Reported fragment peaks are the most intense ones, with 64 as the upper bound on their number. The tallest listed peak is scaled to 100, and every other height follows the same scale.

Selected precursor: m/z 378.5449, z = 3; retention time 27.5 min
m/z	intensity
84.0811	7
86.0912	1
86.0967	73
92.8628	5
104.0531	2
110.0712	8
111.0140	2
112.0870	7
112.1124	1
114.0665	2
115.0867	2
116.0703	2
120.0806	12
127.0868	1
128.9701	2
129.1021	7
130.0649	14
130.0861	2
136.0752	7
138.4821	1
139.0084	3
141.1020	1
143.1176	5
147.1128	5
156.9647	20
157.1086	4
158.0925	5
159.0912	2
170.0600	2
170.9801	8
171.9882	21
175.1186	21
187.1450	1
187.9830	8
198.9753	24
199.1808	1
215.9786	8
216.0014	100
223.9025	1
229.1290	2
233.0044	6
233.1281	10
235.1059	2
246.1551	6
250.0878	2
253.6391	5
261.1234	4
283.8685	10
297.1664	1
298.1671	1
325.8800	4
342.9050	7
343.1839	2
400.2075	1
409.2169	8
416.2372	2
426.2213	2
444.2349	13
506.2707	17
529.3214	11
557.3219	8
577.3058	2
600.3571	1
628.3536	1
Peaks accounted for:
| m/z | ion |
|---|---|
| 175.1186 | y1 |
| 246.1551 | y2 |
| 409.2169 | y3 |
| 506.2707 | y4 |
| 253.6391 | y4^2 |
| 577.3058 | y5 |
| 343.1839 | b2 |
| 444.2349 | b3 |
| 557.3219 | b4 |
| 628.3536 | b5 |
| 157.1086 | y1-18 |
| 158.0925 | y1-17 |
| 229.1290 | y2-17 |
| 426.2213 | b3-18 |
| 416.2372 | a3 |
| 529.3214 | a4 |
| 600.3571 | a5 |
| 86.0967 | immonium L/I |
| 112.0870 | immonium R-17 |
| 136.0752 | immonium Y |
| 159.0912 | immonium W |
Ranked matches:
1) RWTIAPYAR, 99%
Elemental formula: C53H80N16O12
Calculated mass: 1132.6142 Da
Explained intensity: 38%
Backbone bonds with an ion: 7 of 8
Protein match: Tetratricopeptide repeat protein (LMG27198_17840, A0A9W6GTI1)
Neutral mass: 1132.613 Da
Order not shown by the fragments: R1-W2

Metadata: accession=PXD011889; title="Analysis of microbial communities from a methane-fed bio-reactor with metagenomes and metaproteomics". Recorded for this sample: organism: bioreactor microbial community (Methylocystis, Pseudoxanthomonas, Meiothermus); treatment: methane with selenate as electron acceptor. The peptides result from digestion with trypsin. The measurements used Q Exactive Plus as the mass spectrometer and HCD for fragmentation.